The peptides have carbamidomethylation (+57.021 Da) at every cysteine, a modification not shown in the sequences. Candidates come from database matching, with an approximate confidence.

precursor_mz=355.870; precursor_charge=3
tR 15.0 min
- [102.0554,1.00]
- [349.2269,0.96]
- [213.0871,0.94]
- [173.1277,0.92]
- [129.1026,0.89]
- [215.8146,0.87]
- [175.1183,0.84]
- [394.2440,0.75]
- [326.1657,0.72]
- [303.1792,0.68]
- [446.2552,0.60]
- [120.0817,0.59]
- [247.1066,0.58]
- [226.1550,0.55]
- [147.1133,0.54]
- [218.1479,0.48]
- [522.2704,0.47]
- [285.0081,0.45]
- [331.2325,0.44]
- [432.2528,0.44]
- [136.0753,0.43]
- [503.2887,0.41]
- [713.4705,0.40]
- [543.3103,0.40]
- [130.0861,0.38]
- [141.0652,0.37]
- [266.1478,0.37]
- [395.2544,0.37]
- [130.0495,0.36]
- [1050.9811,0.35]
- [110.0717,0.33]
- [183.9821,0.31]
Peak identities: 147.1133 -> y1 +K, 218.1479 -> y2 +A, 331.2325 -> y3 +L, 446.2552 -> y4 +D, 543.3103 -> y5 +P, 226.1550 -> b2 +KP, 394.2440 -> b4 +PA, 129.1026 -> y1-H2O, 130.0861 -> y1-NH3, 266.1478 -> internal PPA, 102.0554 -> imm(E)
Top candidate: KPPAEPDLAK
Est. probability: 99%
Runners-up: -
PTMs: none | Molecular formula: C48H80N12O15 | Calculated mass: 1064.5866 Da | Matched intensity: 35% | Bond coverage: 7 of 9 | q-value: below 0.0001 | Organism: Mycobacterium tuberculosis | Neutral mass: 1064.588 Da | Residues the ladder does not order: K1-P2, P3-A4

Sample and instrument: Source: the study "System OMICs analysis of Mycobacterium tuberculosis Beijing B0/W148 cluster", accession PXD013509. Taxon: Mycobacterium tuberculosis. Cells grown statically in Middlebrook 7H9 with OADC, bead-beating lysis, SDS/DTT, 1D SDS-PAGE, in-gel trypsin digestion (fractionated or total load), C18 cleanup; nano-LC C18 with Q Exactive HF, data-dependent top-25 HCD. Sample details: material: cells; medium: Middlebrook 7H9 with OADC; extract: whole-cell lysate, in-gel trypsin digest. Protease for the digest: trypsin.